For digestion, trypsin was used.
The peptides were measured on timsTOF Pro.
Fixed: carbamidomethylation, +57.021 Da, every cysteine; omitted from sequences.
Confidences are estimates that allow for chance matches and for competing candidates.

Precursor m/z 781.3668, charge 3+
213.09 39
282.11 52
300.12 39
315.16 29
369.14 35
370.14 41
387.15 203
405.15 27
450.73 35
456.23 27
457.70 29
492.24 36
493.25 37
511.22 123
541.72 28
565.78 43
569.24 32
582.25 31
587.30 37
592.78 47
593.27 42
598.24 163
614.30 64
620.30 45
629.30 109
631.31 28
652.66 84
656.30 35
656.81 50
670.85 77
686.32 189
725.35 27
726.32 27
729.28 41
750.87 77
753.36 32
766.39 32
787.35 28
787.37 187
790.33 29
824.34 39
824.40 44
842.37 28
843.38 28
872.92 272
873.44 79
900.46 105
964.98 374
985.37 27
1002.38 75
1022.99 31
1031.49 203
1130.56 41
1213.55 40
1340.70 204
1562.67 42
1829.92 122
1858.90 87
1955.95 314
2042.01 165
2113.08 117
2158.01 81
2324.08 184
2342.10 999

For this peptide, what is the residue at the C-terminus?
Arginine, symbol R.

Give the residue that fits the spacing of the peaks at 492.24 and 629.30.
The observed gap, 137.06, agrees with the residue mass of histidine (H), 137.06.

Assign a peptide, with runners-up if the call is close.
SPDSPNPFCPIVMITGHSTER, probability 99%

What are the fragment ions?
prec = 2342.10; y(17) = 1955.95; y(15)(2+) = 872.92; y(12) = 1340.70; y(9) = 1031.49; b(4) = 387.15; y(6) = 686.32; y(7) = 787.37; b(6) = 598.24; int. PDSPN = 511.22; y(5) = 629.30; y(8) = 900.46; y(16) = 1858.90; y(19) = 2158.01; y(12)(2+) = 670.85; y(13)(2+) = 750.87; b(9) = 1002.38; b(3)-H2O = 282.11; y(14)(2+) = 824.40; y(10)(2+) = 565.78; y(10) = 1130.56; b(3) = 300.12; int. PD = 213.09; y(4) = 492.24; y(8)(2+) = 450.73; b(4)-H2O = 369.14; y(5)(2+) = 315.16; b(8) M+1 = 843.38; b(8) = 842.37; b(9)-NH3 = 985.37; int. PNPF = 456.23

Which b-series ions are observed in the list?
b3, b4, b6, b8 and b9.